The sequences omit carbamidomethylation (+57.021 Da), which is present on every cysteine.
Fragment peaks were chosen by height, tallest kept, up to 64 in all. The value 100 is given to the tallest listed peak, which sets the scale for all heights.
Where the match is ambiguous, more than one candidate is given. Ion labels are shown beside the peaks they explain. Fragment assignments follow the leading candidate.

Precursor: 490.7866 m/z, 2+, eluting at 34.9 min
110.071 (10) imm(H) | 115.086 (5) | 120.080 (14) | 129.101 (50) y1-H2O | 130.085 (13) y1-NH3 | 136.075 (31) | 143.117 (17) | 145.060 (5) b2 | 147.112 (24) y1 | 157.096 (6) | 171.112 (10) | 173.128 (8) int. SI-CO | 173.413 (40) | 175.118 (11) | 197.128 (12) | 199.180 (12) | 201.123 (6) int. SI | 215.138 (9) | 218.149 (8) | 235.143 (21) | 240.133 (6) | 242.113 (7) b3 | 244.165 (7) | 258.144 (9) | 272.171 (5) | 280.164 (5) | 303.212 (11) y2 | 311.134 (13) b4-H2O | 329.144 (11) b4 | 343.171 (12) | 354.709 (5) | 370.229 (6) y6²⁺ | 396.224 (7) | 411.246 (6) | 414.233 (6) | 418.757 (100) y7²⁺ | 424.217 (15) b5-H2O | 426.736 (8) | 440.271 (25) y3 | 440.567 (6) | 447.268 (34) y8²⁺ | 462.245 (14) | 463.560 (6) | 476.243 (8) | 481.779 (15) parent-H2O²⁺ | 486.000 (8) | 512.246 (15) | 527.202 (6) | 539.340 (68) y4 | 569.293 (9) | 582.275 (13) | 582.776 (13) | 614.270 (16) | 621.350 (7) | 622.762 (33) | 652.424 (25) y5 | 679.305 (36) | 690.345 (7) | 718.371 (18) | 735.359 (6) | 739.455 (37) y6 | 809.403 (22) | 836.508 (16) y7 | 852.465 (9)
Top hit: SGPSIVHRK - almost certain
Modifications: none
Formula: C42H73N15O12
Theoretical neutral mass: 979.5563 Da
Neutral mass: 979.559 Da
Cleavage: one end was not made by the enzyme

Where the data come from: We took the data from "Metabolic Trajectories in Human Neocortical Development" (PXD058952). The sample material stems from Homo sapiens. Reduction/alkylation, S-trap trypsin digestion; EASY-nanoLC with 50 cm C18 column, 80 min gradient; Orbitrap Fusion; DDA (HCD) for spectral library, DIA with 40 variable windows for samples. Proteolytic enzyme: trypsin. Instrument used: Orbitrap Fusion. Fragmentation used: HCD.